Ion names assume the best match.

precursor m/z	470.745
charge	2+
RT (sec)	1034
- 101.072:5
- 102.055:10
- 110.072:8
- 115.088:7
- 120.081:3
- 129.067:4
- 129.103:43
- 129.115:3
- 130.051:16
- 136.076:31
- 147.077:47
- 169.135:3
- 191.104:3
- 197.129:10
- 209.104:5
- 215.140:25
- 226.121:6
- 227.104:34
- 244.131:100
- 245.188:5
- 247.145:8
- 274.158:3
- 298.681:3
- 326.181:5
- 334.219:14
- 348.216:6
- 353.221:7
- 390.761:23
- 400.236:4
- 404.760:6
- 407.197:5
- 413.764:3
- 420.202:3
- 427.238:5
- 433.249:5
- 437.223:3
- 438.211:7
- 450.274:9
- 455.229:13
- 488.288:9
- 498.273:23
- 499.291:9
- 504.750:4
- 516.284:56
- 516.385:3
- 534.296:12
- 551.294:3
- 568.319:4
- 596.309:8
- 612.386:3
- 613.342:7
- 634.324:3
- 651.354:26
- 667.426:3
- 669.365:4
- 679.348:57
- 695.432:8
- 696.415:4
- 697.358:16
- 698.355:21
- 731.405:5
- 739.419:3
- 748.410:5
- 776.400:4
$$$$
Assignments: 147.077 -> y1 +Q, 244.131 -> y2 +P, 407.197 -> y3 +Y, 698.355 -> y5 +KY, 534.296 -> b4, 697.358 -> b5 +Y, 129.067 -> y1-H2O, 130.051 -> y1-NH3, 226.121 -> y2-H2O, 227.104 -> y2-NH3, 353.221 -> b3-H2O, 516.284 -> b4-H2O, 679.348 -> b5-H2O, 776.400 -> b6-H2O, 102.055 -> a1, 215.140 -> a2, 669.365 -> a5, 455.229 -> KYY internal, 568.319 -> IKYY internal, 101.072 -> imm(Q), 136.076 -> imm(Y)
Peptide: EIKYYPQ (prob. 95%)
Mods: none
Formula: C45H65N9O13
Bond coverage: 4 of 6
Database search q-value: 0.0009
Measured neutral mass: 939.475 Da
Cleavage: one end was not made by the enzyme

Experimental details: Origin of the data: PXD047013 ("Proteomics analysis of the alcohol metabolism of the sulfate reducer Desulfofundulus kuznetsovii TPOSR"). Source organism: Desulfofundulus sp. TPOSR. Sample details: strain: TPOSR (DSM 110707); genome: GCF_011393055.1; material: cells; treatment: methanol (20 mM) as electron donor; time: mid-exponential phase. enzyme=trypsin. Instrument: Orbitrap Exploris 480; fragmentation: HCD.